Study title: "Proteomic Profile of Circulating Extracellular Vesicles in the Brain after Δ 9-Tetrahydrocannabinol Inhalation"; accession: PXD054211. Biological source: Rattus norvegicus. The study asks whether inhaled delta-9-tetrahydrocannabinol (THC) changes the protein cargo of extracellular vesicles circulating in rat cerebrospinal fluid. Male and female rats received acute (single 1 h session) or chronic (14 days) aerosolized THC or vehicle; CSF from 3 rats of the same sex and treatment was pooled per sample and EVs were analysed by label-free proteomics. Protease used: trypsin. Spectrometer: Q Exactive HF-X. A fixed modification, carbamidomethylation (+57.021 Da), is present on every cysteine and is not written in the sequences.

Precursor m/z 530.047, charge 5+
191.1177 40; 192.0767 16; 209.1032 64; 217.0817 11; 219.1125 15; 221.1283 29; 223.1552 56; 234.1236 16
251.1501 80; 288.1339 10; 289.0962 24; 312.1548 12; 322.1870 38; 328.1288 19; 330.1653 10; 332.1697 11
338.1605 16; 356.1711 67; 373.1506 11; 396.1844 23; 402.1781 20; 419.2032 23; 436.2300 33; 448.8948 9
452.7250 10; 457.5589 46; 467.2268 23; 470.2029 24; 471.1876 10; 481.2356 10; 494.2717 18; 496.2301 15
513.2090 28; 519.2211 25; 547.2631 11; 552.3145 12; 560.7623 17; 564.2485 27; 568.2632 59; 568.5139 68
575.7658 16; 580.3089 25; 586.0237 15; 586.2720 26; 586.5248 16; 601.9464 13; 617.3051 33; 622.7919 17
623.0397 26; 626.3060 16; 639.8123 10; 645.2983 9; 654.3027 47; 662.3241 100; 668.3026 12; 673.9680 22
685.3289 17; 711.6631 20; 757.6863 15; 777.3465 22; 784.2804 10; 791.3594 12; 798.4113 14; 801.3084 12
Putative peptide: GTFAHLSELHCDKLHVDPENFR with an aluminium ion in place of three protons (+23.958 Da); the site is not settled - high, 90%
Measured neutral mass: 2645.199 Da
What each peak is:
m/z 322.1870: y2 +FR
m/z 436.2300: y3 +N
m/z 662.3241: y5 +PE
m/z 801.3084: y6 +D(al)
m/z 519.2211: y8++ +HV
m/z 575.7658: y9++ +L
m/z 639.8123: y10++ +K
m/z 777.3465: y12++ +CD
m/z 564.2485: y13+++ +H
m/z 601.9464: y14+++ +L
m/z 673.9680: y16+++ +SE
m/z 711.6631: y17+++ +L
m/z 419.2032: y3-NH3
m/z 547.2631: y4-H2O
m/z 645.2983: y5-NH3
m/z 784.2804: y6-NH3
m/z 288.1339: b3-H2O
m/z 496.2301: b5-H2O
m/z 312.1548: LSE-H2O internal
m/z 330.1653: LSE internal
m/z 356.1711: FAH internal
m/z 467.2268: HLSE internal
m/z 494.2717: DKLH internal